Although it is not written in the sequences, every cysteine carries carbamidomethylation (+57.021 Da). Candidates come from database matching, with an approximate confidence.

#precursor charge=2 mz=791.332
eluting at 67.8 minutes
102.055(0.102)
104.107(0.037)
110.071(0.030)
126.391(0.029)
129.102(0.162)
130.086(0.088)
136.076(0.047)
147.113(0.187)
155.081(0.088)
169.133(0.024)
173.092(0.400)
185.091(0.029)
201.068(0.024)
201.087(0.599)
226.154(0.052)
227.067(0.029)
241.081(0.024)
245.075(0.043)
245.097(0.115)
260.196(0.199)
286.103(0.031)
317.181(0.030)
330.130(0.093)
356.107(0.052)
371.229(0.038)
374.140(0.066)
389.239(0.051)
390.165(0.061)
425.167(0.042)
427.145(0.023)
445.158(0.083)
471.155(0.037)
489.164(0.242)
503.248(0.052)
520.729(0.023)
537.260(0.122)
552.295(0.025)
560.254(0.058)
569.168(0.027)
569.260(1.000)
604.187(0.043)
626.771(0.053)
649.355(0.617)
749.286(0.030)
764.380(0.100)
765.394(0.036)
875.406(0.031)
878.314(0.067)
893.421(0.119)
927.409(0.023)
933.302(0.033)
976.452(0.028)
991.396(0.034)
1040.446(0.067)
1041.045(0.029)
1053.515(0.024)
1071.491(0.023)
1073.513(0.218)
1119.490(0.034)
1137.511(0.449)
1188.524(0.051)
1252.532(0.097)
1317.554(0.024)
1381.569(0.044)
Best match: AEEDPM[+15.9949]EDPYELK (prob. 0.99)
Modifications: oxidation on M6; Explained intensity: 86%; Bond coverage: 11 of 12; From protein: Protein piccolo (PCLO, Q9Y6V0); Organism: Homo sapiens; Observed mass: 1580.649 Da
Explained peaks: {"147.113": "y1", "260.196": "y2", "389.239": "y3", "552.295": "y4", "649.355": "y5", "764.380": "y6", "893.421": "y7", "1040.446": "y8", "520.729": "y8++", "1137.511": "y9", "569.260": "y9++", "1252.532": "y10", "626.771": "y10++", "1381.569": "y11", "201.087": "b2", "330.130": "b3", "445.158": "b4", "933.302": "b8", "129.102": "y1-H2O", "130.086": "y1-NH3", "371.229": "y3-H2O", "875.406": "y7-H2O", "1073.513": "y9-CH4SO", "1119.490": "y9-H2O", "537.260": "y9-CH4SO++", "560.254": "y9-H2O++", "427.145": "b4-H2O", "173.092": "a2", "227.067": "internal ED-H2O", "245.075": "internal ED", "245.097": "internal PM[+15.9949]", "374.140": "internal PM[+15.9949]E", "390.165": "internal PYE", "489.164": "internal EDPM[+15.9949]", "503.248": "internal PYEL", "102.055": "imm. E", "136.076": "imm. Y"}

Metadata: The biological material was derived from Homo sapiens. The sample: material: brain; extract: sarkosyl-insoluble fraction; clinical group: Parkinson's disease; method: label-free LC-MS/MS, Q Exactive Plus. The digest was prepared with trypsin. Fragmentation mode: HCD.